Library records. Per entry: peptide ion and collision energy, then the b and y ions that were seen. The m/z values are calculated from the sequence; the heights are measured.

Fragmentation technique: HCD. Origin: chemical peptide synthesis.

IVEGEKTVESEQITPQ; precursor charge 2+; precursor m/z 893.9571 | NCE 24
147.076 / 40 y(1)
213.160 / 20 b(2)
244.129 / 999 y(2)
345.177 / 210 y(3)
665.330 / 90 b(12)²⁺
721.872 / 40 b(13)²⁺
757.409 / 10 b(7)
772.396 / 130 b(14)²⁺
820.923 / 10 b(15)²⁺
856.477 / 20 b(8)
985.520 / 40 b(9)
1072.552 / 10 b(10)
1201.595 / 30 b(11)
1329.653 / 50 b(12)
1442.737 / 110 b(13)
1543.785 / 390 b(14)

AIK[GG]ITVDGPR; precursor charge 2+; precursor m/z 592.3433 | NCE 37
175.119 / 90 y(1)
185.128 / 40 b(2)
272.172 / 20 y(2)
329.193 / 999 y(3)
427.266 / 210 b(3)
444.220 / 100 y(4)
500.283 / 70 y(8)²⁺
540.350 / 20 b(4)
543.289 / 110 y(5)
644.336 / 899 y(6)
757.420 / 809 y(7)
999.558 / 390 y(8)

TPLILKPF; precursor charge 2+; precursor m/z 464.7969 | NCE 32
199.108 / 280 b(2)
263.139 / 999 y(2)
312.192 / 290 b(3)
365.747 / 20 y(6)²⁺
382.257 / 30 b(7)²⁺
391.234 / 250 y(3)
414.273 / 719 y(7)²⁺
425.276 / 100 b(4)
504.318 / 240 y(4)
538.360 / 30 b(5)
617.402 / 380 y(5)
730.486 / 280 y(6)
827.539 / 30 y(7)

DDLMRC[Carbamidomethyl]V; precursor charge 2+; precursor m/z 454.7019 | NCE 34
118.086 / 60 y(1)
231.061 / 480 b(2)
278.117 / 150 y(2)
316.147 / 30 b(5)²⁺
339.675 / 60 y(5)²⁺
344.145 / 80 b(3)
434.218 / 519 y(3)
565.258 / 999 y(4)
631.287 / 30 b(5)
678.343 / 440 y(5)
791.317 / 20 b(6)
793.370 / 40 y(6)

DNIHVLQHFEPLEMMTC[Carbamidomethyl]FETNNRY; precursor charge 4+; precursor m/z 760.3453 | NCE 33
182.081 / 80 y(1)
230.077 / 100 b(2)
334.162 / 20 y(5)²⁺
338.182 / 40 y(2)
343.161 / 20 b(3)
452.225 / 120 y(3)
472.217 / 40 y(7)²⁺
479.249 / 70 b(8)²⁺
480.220 / 100 b(4)
552.232 / 50 y(8)²⁺
552.783 / 20 b(9)²⁺
566.268 / 170 y(4)
579.289 / 100 b(5)
602.756 / 20 y(9)²⁺
617.304 / 290 b(10)²⁺
645.975 / 60 b(16)³⁺
665.831 / 180 b(11)²⁺
667.316 / 509 y(5)
692.373 / 40 b(6)
722.373 / 210 b(12)²⁺
786.894 / 999 b(13)²⁺
796.358 / 430 y(6)
820.431 / 70 b(7)
852.414 / 440 b(14)²⁺
917.934 / 70 b(15)²⁺
943.427 / 330 y(7)
957.490 / 30 b(8)
968.458 / 40 b(16)²⁺
1103.458 / 120 y(8)
1204.505 / 60 y(9)
1233.601 / 160 b(10)

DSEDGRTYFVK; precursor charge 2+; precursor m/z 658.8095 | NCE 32
147.113 / 909 y(1)
203.066 / 120 b(2)
246.181 / 450 y(2)
332.109 / 30 b(3)
381.157 / 10 b(7)²⁺
393.250 / 120 y(3)
435.745 / 290 y(7)²⁺
447.136 / 30 b(4)
462.688 / 50 b(8)²⁺
493.259 / 80 y(8)²⁺
536.223 / 70 b(9)²⁺
556.313 / 20 y(4)
557.780 / 90 y(9)²⁺
601.296 / 400 y(10)²⁺
657.361 / 30 y(5)
660.258 / 80 b(6)
761.306 / 100 b(7)
870.483 / 140 y(7)
924.369 / 539 b(8)
985.510 / 160 y(8)
1071.438 / 999 b(9)
1114.553 / 80 y(9)
1170.506 / 450 b(10)

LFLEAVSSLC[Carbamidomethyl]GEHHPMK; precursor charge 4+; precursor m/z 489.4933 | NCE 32
147.113 / 260 y(1)
256.636 / 10 y(4)²⁺
261.160 / 649 b(2)
278.153 / 130 y(2)
325.166 / 30 y(5)²⁺
332.478 / 30 y(8)³⁺
370.172 / 20 y(9)³⁺
374.244 / 130 b(3)
375.206 / 849 y(3)
399.183 / 30 y(10)³⁺
418.198 / 110 y(7)²⁺
428.194 / 40 y(11)³⁺
498.213 / 799 y(8)²⁺
503.286 / 160 b(4)
512.265 / 160 y(4)
554.755 / 360 y(9)²⁺
574.324 / 320 b(5)
598.271 / 450 y(10)²⁺
641.787 / 999 y(11)²⁺
649.324 / 150 y(5)
673.392 / 70 b(6)
691.321 / 140 y(12)²⁺
726.840 / 170 y(13)²⁺
778.366 / 50 y(6)
791.361 / 80 y(14)²⁺
835.388 / 310 y(7)
847.903 / 10 y(15)²⁺
995.419 / 300 y(8)
1108.503 / 50 y(9)
1195.535 / 20 y(10)
1282.567 / 30 y(11)

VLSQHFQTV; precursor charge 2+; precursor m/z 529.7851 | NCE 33
110.071 / 230 immonium H
118.086 / 260 y(1)
213.160 / 759 b(2)
219.134 / 739 y(2)
300.192 / 30 b(3)
347.193 / 40 y(3)
420.722 / 20 b(7)²⁺
471.246 / 50 b(8)²⁺
494.261 / 50 y(4)
565.309 / 180 b(5)
631.320 / 480 y(5)
712.378 / 230 b(6)
759.378 / 40 y(6)
840.436 / 330 b(7)
846.410 / 999 y(7)
941.484 / 180 b(8)
959.495 / 370 y(8)

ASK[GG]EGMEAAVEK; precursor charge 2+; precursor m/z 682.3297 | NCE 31
147.113 / 200 y(1)
159.076 / 30 b(2)
276.155 / 240 y(2)
375.224 / 190 y(3)
401.214 / 240 b(3)
424.184 / 30 b(7)²⁺
446.261 / 130 y(4)
495.221 / 30 b(9)²⁺
517.298 / 180 y(5)
530.257 / 150 b(4)
587.278 / 30 b(5)
603.295 / 559 y(10)²⁺
646.341 / 190 y(6)
646.811 / 310 y(11)²⁺
718.319 / 30 b(6)
777.381 / 100 y(7)
834.403 / 999 y(8)
847.361 / 40 b(7)
918.399 / 60 b(8)
963.445 / 839 y(9)
989.436 / 80 b(9)
1088.504 / 50 b(10)
1205.583 / 50 y(10)

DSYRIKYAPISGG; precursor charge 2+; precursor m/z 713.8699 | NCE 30
133.061 / 50 y(2)
203.066 / 50 b(2)
220.093 / 270 y(3)
333.177 / 30 y(4)
430.230 / 939 y(5)
499.259 / 210 b(8)²⁺
501.267 / 240 y(6)
522.231 / 160 b(4)
547.785 / 390 b(9)²⁺
604.327 / 749 b(10)²⁺
612.840 / 40 y(11)²⁺
635.315 / 180 b(5)
647.843 / 300 b(11)²⁺
656.356 / 280 y(12)²⁺
664.330 / 50 y(7)
676.354 / 100 b(12)²⁺
763.410 / 270 b(6)
792.425 / 50 y(8)
905.509 / 20 y(9)
926.473 / 260 b(7)
997.510 / 999 b(8)
1094.563 / 20 b(9)
1207.647 / 140 b(10)
1294.679 / 20 b(11)

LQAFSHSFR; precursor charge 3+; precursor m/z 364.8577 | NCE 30
175.119 / 340 y(1)
242.150 / 120 b(2)
273.643 / 480 y(4)²⁺
317.159 / 390 y(5)²⁺
322.187 / 160 y(2)
390.693 / 220 y(6)²⁺
409.219 / 839 y(3)
426.212 / 120 y(7)²⁺
546.278 / 509 y(4)
547.287 / 120 b(5)
633.310 / 999 y(5)
780.379 / 400 y(6)
851.416 / 60 y(7)